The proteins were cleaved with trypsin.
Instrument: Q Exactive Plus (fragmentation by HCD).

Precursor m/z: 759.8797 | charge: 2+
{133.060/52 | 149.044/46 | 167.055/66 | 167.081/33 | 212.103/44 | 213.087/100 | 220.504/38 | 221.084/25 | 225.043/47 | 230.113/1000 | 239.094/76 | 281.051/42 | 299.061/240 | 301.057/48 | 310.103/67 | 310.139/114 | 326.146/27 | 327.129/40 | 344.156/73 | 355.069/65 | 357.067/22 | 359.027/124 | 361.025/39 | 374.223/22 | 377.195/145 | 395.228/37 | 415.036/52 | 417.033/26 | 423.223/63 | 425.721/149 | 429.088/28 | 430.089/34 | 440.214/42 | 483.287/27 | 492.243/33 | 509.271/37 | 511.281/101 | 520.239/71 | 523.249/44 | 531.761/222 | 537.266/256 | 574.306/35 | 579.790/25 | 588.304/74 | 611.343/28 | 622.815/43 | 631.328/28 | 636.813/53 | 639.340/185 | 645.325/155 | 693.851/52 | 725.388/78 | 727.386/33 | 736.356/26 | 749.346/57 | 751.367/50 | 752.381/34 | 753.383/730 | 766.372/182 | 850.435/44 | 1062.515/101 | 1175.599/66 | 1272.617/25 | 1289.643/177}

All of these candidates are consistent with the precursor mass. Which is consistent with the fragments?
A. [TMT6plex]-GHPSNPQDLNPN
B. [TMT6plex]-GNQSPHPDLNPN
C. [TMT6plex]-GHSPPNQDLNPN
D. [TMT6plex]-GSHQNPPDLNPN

[TMT6plex]-GSHQNPPDLNPN, choice D. b and y ions matched: 10 for A, 12 for B, 11 for C and 17 for D.

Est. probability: 99%
Interpreted peaks:
y2+: 230.113
b5+: 753.383
internal PPDLN: 537.266
b8++: 531.761
b4+: 639.340
y7+: 766.372
b10+: 1289.643
b10++: 645.325
b6++: 425.721
internal PPD: 310.139
b3+: 511.281
b8+: 1062.515
y2-NH3+: 213.087
a5+: 725.388
b9++: 588.304
y3+: 344.156
b9+: 1175.599
internal PPDL: 423.223
y7-NH3+: 749.346
b10-NH3++: 636.813
b11++: 693.851
y1+: 133.060
precursor-NH3++: 751.367
b8-NH3++: 523.249
y2-H2O+: 212.103
b6+: 850.435
y4-NH3+: 440.214
y3-NH3+: 327.129
a4+: 611.343
a3+: 483.287
y3-H2O+: 326.146
b5-NH3+: 736.356
b9-NH3++: 579.790
b10-NH3+: 1272.617
b2+: 374.223